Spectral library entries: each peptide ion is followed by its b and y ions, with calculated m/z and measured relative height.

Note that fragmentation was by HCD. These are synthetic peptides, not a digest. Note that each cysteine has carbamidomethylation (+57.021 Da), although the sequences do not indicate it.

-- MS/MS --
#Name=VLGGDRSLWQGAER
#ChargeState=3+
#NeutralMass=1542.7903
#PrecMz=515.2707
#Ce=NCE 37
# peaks
x: 175.119, relInt: 12, ion: y1+ / x: 213.160, relInt: 5, ion: b2+ / x: 304.162, relInt: 1, ion: y2+
x: 375.199, relInt: 1, ion: y3+ / x: 432.220, relInt: 10, ion: y4+ / x: 551.791, relInt: 14, ion: y9++
x: 560.279, relInt: 7, ion: y5+ / x: 609.305, relInt: 1, ion: y10++ / x: 637.815, relInt: 3, ion: y11++
x: 666.326, relInt: 100, ion: y12++ / x: 722.868, relInt: 37, ion: y13++ / x: 746.358, relInt: 9, ion: y6+
x: 798.447, relInt: 1, ion: b8+ / x: 859.442, relInt: 4, ion: y7+ / x: 946.474, relInt: 8, ion: y8+

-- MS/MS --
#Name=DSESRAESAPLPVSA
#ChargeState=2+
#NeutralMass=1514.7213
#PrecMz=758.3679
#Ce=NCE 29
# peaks
x: 177.087, relInt: 15, ion: y2+ / x: 276.155, relInt: 3, ion: y3+ / x: 373.208, relInt: 84, ion: y4+
x: 431.680, relInt: 1, ion: b8++ / x: 467.199, relInt: 5, ion: b9++ / x: 486.292, relInt: 2, ion: y5+
x: 515.725, relInt: 17, ion: b10++ / x: 572.267, relInt: 8, ion: b11++ / x: 575.242, relInt: 1, ion: b5+
x: 583.345, relInt: 11, ion: y6+ / x: 620.794, relInt: 25, ion: b12++ / x: 646.279, relInt: 1, ion: b6+
x: 654.382, relInt: 3, ion: y7+ / x: 670.328, relInt: 4, ion: b13++ / x: 713.844, relInt: 1, ion: b14++
x: 775.322, relInt: 7, ion: b7+ / x: 862.354, relInt: 6, ion: b8+ / x: 933.391, relInt: 39, ion: b9+
x: 1030.444, relInt: 3, ion: b10+ / x: 1143.528, relInt: 100, ion: b11+ / x: 1184.627, relInt: 1, ion: y12+
x: 1339.649, relInt: 5, ion: b13+

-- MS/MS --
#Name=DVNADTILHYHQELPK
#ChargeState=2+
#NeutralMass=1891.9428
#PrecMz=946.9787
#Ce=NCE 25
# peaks
x: 244.166, relInt: 58, ion: y2+ / x: 329.146, relInt: 7, ion: b3+ / x: 357.250, relInt: 10, ion: y3+
x: 616.257, relInt: 7, ion: b6+ / x: 689.878, relInt: 18, ion: y11++ / x: 729.341, relInt: 8, ion: b7+
x: 751.410, relInt: 23, ion: y6+ / x: 768.857, relInt: 22, ion: b13++ / x: 782.910, relInt: 7, ion: y13++
x: 825.400, relInt: 97, ion: b14++ / x: 839.931, relInt: 19, ion: y14++ / x: 889.465, relInt: 10, ion: y15++
x: 914.473, relInt: 100, ion: y7+ / x: 979.484, relInt: 19, ion: b9+ / x: 1051.532, relInt: 33, ion: y8+
x: 1142.548, relInt: 8, ion: b10+ / x: 1164.616, relInt: 23, ion: y9+